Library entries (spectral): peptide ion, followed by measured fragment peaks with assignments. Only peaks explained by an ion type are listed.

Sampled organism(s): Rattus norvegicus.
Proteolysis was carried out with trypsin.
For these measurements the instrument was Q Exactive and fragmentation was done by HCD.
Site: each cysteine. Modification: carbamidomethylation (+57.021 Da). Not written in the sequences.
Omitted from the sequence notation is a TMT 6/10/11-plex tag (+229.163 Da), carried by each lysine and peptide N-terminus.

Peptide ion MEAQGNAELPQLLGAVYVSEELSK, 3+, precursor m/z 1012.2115
	136.075 : 7 "imm Y"
	226.118 : 62 "internal PQ"
	228.133 : 7 "internal GAV"
	230.170 : 27 "intact tag"
	242.149 : 6 "internal QL"
	339.201 : 41 "internal LPQ"
	376.275 : 28 "y1"
	463.307 : 43 "y2"
	490.254 : 10 "b2"
	561.288 : 10 "b3"
	576.394 : 24 "y3"
	689.349 : 22 "b4"
	705.431 : 10 "y4"
	746.369 : 10 "b5"
	860.411 : 23 "b6"
	921.508 : 29 "y6"
	931.448 : 26 "b7"
	1020.577 : 18 "y7"
	1032.497 : 11 "a8"
	1043.473 : 8 "b8-NH3"
	1060.489 : 100 "b8"
	1145.576 : 8 "a9"
	1173.573 : 79 "b9"
	1183.637 : 22 "y8"
Estimated confidence: very strong, 99%

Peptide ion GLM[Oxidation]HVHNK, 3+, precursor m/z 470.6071
	110.071 : 100 "imm H"
	230.170 : 34 "intact tag"
	252.108 : 4 "internal HN"
	314.192 : 26 "y3²⁺"
	342.688 : 4 "b4²⁺"
	363.726 : 3 "y4²⁺"
	372.280 : 8 "a2"
	376.275 : 26 "y1"
	400.275 : 17 "b2"
	432.256 : 3 "y5²⁺"
	449.276 : 14 "prec-CH4SO³⁺"
	483.313 : 28 "b3-CH4SO"
	490.318 : 48 "y2"
	547.311 : 15 "b3"
	610.349 : 2 "y3-NH3"
	620.370 : 20 "b4-CH4SO"
	627.377 : 25 "y3"
	656.372 : 3 "a4"
	684.367 : 5 "b4"
	705.407 : 8 "prec²⁺"
	719.438 : 9 "b5-CH4SO"
	726.442 : 5 "y4"
Estimated confidence: very strong, 99%

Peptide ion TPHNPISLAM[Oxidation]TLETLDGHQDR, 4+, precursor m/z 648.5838
	110.071 : 24 "imm H"
	173.128 : 9 "internal IS-CO"
	175.119 : 23 "y1"
	201.123 : 9 "internal IS"
	219.080 : 5 "internal AM[Oxidation]"
	230.170 : 16 "intact tag"
	235.119 : 5 "internal PH"
	280.166 : 5 "internal PIS-H2O"
	283.168 : 56 "b3²⁺"
	298.175 : 9 "internal PIS"
	303.222 : 4 "a1"
	331.218 : 34 "b1"
	340.189 : 100 "b4²⁺"
	364.158 : 4 "y6²⁺"
	388.715 : 34 "b5²⁺"
	401.176 : 4 "y3-NH3"
	418.204 : 12 "y3"
	445.257 : 19 "b6²⁺"
	479.768 : 29 "b7-H2O²⁺"
	480.264 : 12 "b7-NH3²⁺"
	488.773 : 17 "b7²⁺"
	536.310 : 30 "b8-H2O²⁺"
	545.314 : 12 "b8²⁺"
	555.263 : 10 "y4"
	565.328 : 36 "b3"
	580.835 : 32 "b9²⁺"
	612.284 : 69 "y5"
	651.379 : 5 "a4"
	654.350 : 13 "b10²⁺"
	679.372 : 31 "b4"
	695.867 : 5 "b11-H2O²⁺"
	727.312 : 39 "y6"
	840.396 : 22 "y7"
	941.443 : 39 "y8"
	1052.480 : 10 "y9-H2O"
	1070.484 : 37 "y9"
	1183.562 : 10 "y10"
	1284.613 : 14 "y11"
	1367.662 : 4 "y12-CH4SO"
Estimated confidence: very strong, 99%

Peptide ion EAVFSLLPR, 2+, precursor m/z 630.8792
	112.087 : 9 "imm R-NH3"
	120.081 : 45 "imm F"
	175.119 : 35 "y1"
	230.170 : 85 "intact tag"
	255.145 : 86 "y2-NH3"
	272.171 : 51 "y2"
	331.218 : 17 "a1"
	359.212 : 38 "b1"
	385.256 : 12 "y3"
	430.249 : 18 "b2"
	529.317 : 49 "b3"
	676.385 : 42 "b4"
	745.407 : 20 "b5-H2O"
	763.418 : 100 "b5"
	848.511 : 10 "a6"
	858.490 : 33 "b6-H2O"
	876.498 : 40 "b6"
	902.543 : 40 "y8"
Estimated confidence: very strong, 99%

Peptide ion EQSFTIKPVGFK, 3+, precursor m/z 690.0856
	120.081 : 4 "imm F"
	230.170 : 100 "intact tag"
	331.217 : 11 "a1"
	359.212 : 21 "b1"
	376.275 : 17 "y1"
	459.276 : 4 "a2"
	487.271 : 13 "b2"
	523.344 : 7 "y2"
	546.308 : 4 "a3"
	567.375 : 11 "y6²⁺"
	567.877 : 16 "y6²⁺ 13C"
	574.302 : 11 "b3"
	580.365 : 29 "y3"
	646.883 : 27 "b7²⁺"
	679.433 : 6 "y4"
	684.415 : 4 "prec-NH3³⁺"
	693.377 : 6 "a4"
	721.371 : 10 "b4"
	744.945 : 5 "b9²⁺"
	776.486 : 63 "y5"
	804.407 : 4 "b5-H2O"
	822.419 : 17 "b5"
	917.489 : 4 "b6-H2O"
	918.489 : 4 "b6-H2O 13C"
	935.495 : 9 "b6"
	936.502 : 9 "b6 13C"
	1133.743 : 4 "y6"
	1134.745 : 4 "y6 13C"
Estimated confidence: very strong, 99%